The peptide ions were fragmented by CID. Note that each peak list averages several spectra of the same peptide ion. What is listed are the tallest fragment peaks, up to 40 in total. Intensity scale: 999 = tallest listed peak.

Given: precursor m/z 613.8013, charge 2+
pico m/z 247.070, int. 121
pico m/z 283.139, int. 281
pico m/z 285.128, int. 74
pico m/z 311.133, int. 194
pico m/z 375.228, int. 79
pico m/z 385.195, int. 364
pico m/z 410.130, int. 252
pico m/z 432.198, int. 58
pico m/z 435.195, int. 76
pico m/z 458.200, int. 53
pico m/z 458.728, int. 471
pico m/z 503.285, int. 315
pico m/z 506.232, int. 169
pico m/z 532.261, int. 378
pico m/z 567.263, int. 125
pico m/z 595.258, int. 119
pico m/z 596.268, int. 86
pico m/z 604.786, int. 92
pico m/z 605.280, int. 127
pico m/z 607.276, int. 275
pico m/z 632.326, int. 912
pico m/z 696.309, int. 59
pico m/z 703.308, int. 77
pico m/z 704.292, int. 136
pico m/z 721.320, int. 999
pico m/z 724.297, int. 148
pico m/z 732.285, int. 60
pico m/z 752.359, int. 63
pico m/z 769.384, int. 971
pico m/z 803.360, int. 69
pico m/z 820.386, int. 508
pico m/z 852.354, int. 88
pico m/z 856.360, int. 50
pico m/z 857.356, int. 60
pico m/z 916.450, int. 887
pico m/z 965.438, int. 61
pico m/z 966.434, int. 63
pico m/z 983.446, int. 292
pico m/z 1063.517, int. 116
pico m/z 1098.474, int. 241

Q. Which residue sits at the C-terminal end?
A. R, arginine.

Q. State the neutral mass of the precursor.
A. Using (m/z − 1.00728) × 2, the mass is 1225.588 Da.

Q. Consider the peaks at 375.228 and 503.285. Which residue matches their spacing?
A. Delta = 128.057; match: glutamine (Q) (residue mass 128.059).

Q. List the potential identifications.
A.
  YFFHEQISR 0.99

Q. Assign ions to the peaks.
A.
283.139,a(2)
285.128,int FH
311.133,b(2)
375.228,y(3)
385.195,y(6)^2
432.198,int FFH
458.200,b(3)
458.728,y(7)^2
503.285,y(4)
532.261,y(8)^2
567.263,a(4)
595.258,b(4)
596.268,b(4) isotope
604.786,prec-H2O^2
605.280,prec-NH3^2
632.326,y(5)
696.309,a(5)
724.297,b(5)
752.359,y(6)-NH3
769.384,y(6)
852.354,b(6)
916.450,y(7)
965.438,b(7)
966.434,b(7) isotope
1063.517,y(8)

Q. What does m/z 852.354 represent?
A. That's b(6) at m/z 852.354, in other words the first 6 residues (YFFHEQ), charge 1+.

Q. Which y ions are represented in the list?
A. y3, y4, y5, y6, y7 and y8.